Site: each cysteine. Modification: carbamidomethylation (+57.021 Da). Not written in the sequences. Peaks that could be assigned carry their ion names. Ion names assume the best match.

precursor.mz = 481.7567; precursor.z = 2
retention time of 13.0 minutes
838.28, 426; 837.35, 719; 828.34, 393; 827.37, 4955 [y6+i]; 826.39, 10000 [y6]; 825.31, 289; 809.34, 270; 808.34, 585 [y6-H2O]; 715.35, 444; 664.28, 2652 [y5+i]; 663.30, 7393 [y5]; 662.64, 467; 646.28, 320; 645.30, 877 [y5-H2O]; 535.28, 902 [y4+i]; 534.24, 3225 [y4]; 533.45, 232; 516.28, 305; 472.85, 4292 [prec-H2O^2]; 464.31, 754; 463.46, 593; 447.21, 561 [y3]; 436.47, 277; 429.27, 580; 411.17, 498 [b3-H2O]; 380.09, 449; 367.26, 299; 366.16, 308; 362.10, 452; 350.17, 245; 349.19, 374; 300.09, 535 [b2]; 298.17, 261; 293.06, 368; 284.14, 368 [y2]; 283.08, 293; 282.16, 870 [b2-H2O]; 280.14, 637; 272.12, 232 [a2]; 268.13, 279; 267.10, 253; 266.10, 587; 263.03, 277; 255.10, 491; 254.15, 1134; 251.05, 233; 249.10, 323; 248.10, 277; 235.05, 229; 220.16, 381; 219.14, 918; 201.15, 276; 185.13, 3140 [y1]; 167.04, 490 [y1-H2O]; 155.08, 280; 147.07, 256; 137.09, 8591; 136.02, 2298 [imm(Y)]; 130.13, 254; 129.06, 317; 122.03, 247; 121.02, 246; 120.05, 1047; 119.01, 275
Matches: {"K(+8)YESYVR(+10)": 0.99}
PTMs: a heavy SILAC label on K1 and a heavy SILAC label on R7 | Chemical formula: C31[13C]12H65N5[15N]6O13 | Calculated monoisotopic mass: 961.4988 Da | Intensity explained: 62% | Bond coverage: 6 of 6 | From protein: FACT complex subunit SPT16 (SPT16, P32558) | Organism: Saccharomyces cerevisiae | Precursor neutral mass: 961.499 Da | Order not fixed by the main ion series: none

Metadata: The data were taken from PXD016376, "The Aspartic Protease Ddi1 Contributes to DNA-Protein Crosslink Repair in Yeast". The sample was obtained from Saccharomyces cerevisiae. Sample details: material: chromatin fraction. Digested with trypsin. Mass spectrometer: Orbitrap Fusion. Fragmentation method: HCD. Low-resolution MS/MS; allow 0.5 m/z on fragment masses.